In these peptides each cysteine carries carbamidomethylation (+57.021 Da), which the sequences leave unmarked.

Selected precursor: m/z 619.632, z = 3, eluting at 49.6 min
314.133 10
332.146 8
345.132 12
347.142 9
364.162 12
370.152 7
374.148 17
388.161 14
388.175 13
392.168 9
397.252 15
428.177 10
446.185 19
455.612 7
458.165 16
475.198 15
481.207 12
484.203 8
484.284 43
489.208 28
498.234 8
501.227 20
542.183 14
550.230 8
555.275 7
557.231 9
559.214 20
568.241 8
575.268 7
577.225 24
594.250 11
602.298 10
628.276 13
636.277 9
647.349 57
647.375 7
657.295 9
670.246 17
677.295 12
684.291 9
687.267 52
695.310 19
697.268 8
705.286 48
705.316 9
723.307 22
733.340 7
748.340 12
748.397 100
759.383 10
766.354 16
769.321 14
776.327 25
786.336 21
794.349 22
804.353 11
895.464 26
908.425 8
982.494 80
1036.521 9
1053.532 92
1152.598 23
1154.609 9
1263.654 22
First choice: TETNMQVASFTYSHIK (very strong, 99%)
Mods: none
Molecular formula: C81H125N21O27S
Matched intensity: 60%
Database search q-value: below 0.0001
Order taken from the database: T1-T3, H14-K16
Peak assignments: 397.252 -> y(3), 484.284 -> y(4), 647.349 -> y(5), 748.397 -> y(6), 895.464 -> y(7), 982.494 -> y(8), 1053.532 -> y(9), 1152.598 -> y(10), 332.146 -> b(3), 446.185 -> b(4), 577.225 -> b(5), 705.286 -> b(6), 804.353 -> b(7), 314.133 -> b(3)-H2O, 428.177 -> b(4)-H2O, 559.214 -> b(5)-H2O, 687.267 -> b(6)-H2O, 786.336 -> b(7)-H2O, 370.152 -> int(YSH-H2O), 374.148 -> int(NMQ), 388.161 -> int(YSH), 475.198 -> int(TNMQ), 489.208 -> int(TYSH)

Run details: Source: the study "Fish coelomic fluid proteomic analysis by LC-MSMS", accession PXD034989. The peptides result from digestion with trypsin. The mass spectrometer was timsTOF Pro.